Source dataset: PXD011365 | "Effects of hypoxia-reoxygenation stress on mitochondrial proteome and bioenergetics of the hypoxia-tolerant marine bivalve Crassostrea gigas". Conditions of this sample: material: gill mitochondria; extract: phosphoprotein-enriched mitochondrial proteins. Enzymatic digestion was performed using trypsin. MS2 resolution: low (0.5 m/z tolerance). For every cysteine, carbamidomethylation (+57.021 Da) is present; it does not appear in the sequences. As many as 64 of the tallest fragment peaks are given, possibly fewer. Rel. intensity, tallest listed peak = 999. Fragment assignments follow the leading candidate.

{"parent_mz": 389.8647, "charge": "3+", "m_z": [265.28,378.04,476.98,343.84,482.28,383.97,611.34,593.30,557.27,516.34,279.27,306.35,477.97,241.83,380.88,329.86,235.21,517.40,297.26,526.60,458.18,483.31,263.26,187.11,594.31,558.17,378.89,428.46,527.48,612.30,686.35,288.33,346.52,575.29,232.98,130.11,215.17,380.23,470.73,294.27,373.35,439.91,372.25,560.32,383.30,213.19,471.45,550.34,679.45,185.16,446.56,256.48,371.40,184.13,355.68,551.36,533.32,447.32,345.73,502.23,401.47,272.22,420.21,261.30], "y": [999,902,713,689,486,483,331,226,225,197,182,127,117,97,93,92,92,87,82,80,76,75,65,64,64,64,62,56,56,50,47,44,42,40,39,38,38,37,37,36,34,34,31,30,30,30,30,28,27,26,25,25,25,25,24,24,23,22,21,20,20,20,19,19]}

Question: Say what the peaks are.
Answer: y2 +FK (294.27), y4 +ST (482.28), y4(2+) (241.83), y5 +E (611.34), y5(2+) (306.35), y8(2+) +RWV (526.60), b2 +DR (272.22), b3 +W (458.18), b4 +V (557.27), b4(2+) (279.27), b5 +E (686.35), b5(2+) (343.84), y5-H2O (593.30), y5-H2O(2+) (297.26), precursor-H2O(3+) (383.97), y4 isotope (483.31), b4 isotope (558.17), y5-H2O isotope (594.31), y5 isotope (612.30)

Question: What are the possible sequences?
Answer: DRWVESTFK (99%)

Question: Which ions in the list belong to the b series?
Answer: b2, b3, b4 and b5.